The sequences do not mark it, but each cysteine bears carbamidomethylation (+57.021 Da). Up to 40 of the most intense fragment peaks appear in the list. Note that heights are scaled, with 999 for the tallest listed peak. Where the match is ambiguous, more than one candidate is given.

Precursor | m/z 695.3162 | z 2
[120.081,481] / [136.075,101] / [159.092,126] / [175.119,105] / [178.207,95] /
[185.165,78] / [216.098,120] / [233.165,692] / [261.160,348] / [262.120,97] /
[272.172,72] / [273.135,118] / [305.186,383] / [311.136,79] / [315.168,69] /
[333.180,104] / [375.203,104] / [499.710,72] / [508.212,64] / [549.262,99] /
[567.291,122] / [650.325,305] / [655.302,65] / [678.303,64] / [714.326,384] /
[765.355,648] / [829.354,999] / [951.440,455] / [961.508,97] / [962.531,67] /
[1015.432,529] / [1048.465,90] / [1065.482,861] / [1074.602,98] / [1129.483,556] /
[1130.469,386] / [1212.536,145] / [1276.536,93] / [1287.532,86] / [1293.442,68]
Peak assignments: 175.119 (y1); 567.291 (y5); 714.326 (y6); 829.354 (y7); 1015.432 (y8); 1129.483 (y9); 1276.536 (y10); 261.160 (b2); 375.203 (b3); 650.325 (y6-64); 765.355 (y7-64); 951.440 (y8-64); 499.710 (y8-17^2+); 1065.482 (y9-64); 233.165 (a2); 262.120 (int. FN); 120.081 (immonium F); 159.092 (immonium W)
Possible peptides:
1. IFNWDM[Oxidation]SGTFR (confidence 99%)
PTMs: oxidation on M6; Calculated mass: 1388.6183 Da; Matched intensity: 73%; Backbone bonds with an ion: 7 of 10; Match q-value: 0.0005; Neutral mass: 1388.618 Da; Stretches of unproven order: S7-F10

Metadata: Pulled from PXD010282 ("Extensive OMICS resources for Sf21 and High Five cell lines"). Organisms in this study: Spodoptera frugiperda and Trichoplusia ni. Conditions of this sample: strain: High Five; material: cells; extract: tryptic peptides, high pH reversed-phase prefractionated; method: MaxQuant Andromeda peak list, HCD FTMS. Proteins were cut into peptides with trypsin. Fragment peaks have been charge-reduced to 1+ wherever their charge could be determined.